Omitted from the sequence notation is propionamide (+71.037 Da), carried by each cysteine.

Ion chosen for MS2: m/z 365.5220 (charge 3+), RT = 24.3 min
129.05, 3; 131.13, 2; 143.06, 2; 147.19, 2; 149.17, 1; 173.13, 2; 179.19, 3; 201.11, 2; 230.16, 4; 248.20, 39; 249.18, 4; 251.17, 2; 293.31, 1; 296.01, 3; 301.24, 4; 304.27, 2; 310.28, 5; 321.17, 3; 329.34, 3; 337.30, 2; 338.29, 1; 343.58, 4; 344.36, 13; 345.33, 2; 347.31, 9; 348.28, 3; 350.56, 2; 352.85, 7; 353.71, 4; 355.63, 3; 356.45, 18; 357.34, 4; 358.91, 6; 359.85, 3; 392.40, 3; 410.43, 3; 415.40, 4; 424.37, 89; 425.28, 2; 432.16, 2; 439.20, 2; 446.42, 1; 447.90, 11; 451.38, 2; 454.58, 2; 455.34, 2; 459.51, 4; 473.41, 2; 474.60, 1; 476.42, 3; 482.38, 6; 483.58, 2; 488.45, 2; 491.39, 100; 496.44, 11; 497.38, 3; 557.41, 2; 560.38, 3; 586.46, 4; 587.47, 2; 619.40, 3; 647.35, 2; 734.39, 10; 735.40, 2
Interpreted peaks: 201.11 [b2] | 248.20 [y2] | 310.28 [b5++] | 424.37 [b7++] | 447.90 [y7++] | 491.39 [y8++] | 619.40 [b5]
Candidate peptides:
1. ISRM[+15.9949]DLDTK, probability 99%
Modifications: oxidation on M4; Theoretical neutral mass: 1093.5438 Da; Explained intensity: 55%; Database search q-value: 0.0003; Protein match: Inositol-5'-monophosphate dehydrogenase (IMP dehydrogenase) (IMPDH) (IMPD) (guaB, Q185K9); Taxon: Clostridioides difficile; Measured neutral mass: 1093.544 Da; Residues whose order the peaks leave open: R3-D5, L6-D7, T8-K9

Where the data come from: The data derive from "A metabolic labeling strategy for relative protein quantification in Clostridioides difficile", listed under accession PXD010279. The biological source of the sample is Clostridioides difficile 630. Experimental condition: strain: 630Δerm; material: cells; extract: cytosolic protein fraction; medium: brain heart infusion (BHI) complex medium; time: late exponential phase; internal standard: 15N-labelled cells grown on 15N-CDCM. The protease here was trypsin. Instrument and fragmentation method: LTQ Orbitrap Velos, CID. The fragment scans are low resolution (about ±0.5 m/z).